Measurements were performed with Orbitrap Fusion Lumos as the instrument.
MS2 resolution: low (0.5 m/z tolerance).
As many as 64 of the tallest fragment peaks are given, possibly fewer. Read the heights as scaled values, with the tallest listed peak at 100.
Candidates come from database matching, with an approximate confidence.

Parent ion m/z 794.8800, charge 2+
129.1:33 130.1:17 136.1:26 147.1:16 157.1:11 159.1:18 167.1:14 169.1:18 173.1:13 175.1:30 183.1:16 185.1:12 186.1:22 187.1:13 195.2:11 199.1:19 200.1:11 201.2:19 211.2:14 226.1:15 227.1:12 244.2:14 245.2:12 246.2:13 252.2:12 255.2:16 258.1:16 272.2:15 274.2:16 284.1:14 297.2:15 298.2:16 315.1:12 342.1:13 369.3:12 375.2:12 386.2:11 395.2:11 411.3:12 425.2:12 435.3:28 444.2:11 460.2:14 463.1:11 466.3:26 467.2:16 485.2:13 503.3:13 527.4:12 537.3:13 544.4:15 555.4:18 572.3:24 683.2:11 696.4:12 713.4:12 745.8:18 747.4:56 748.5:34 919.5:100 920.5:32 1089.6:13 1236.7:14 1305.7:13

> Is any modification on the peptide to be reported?
Yes, it has phosphorylation on S3.

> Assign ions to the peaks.
y1 175.1
y3 435.3
y8 919.5
y8^2+ 460.2
y10 1089.6
y11 1236.7
b2 186.1
y1-18 157.1
y6-18 747.4
y12-98 1305.7
b2-17 169.1
b3-98 255.2
b6-98 572.3
parent-98^2+ 745.8
y6-18 M+1 748.5
y8 M+1 920.5

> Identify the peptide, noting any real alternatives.
1. KGS(+79.97)FGLPGQSDFLR - confident

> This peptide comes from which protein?
Membrane-associated phosphatidylinositol transfer protein 2 (Pitpnm2, Q6ZPQ6), residues 1261 to 1274.

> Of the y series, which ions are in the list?
y1, y3, y8, y10 and y11.